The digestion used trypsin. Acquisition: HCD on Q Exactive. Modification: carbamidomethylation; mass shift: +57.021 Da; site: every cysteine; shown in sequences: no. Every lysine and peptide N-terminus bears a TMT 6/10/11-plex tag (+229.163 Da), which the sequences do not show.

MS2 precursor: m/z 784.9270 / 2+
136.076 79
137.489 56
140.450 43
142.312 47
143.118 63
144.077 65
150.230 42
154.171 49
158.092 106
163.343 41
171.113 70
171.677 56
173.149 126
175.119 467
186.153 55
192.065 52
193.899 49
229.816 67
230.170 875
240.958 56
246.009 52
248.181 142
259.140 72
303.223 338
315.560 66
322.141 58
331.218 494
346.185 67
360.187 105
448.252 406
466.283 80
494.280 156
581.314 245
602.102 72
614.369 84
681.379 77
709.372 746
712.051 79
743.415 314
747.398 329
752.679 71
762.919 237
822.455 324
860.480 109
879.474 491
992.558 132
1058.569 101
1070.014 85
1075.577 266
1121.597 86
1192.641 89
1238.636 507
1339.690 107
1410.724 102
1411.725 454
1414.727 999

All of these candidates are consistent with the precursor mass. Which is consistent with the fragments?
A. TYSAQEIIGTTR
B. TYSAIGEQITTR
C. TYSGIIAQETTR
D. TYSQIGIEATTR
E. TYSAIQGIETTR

D - TYSQIGIEATTR. Matched b and y ions per candidate: 7 for A, 9 for B, 7 for C, 15 for D and 7 for E.

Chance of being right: 0.99
Fragment assignments: 136.076: immonium Y, 143.118: internal IG-CO, 158.092: y1-NH3, 171.113: internal IG, 175.119: y1, 230.170: whole tag, 259.140: y2-NH3, 303.223: a1, 331.218: b1, 360.187: y3-NH3, 448.252: y4, 466.283: a2, 494.280: b2, 581.314: b3, 681.379: a4, 709.372: b4, 747.398: y7, 822.455: b5, 860.480: y8, 879.474: b6, 992.558: b7, 1075.577: y10, 1121.597: b8, 1192.641: b9, 1238.636: y11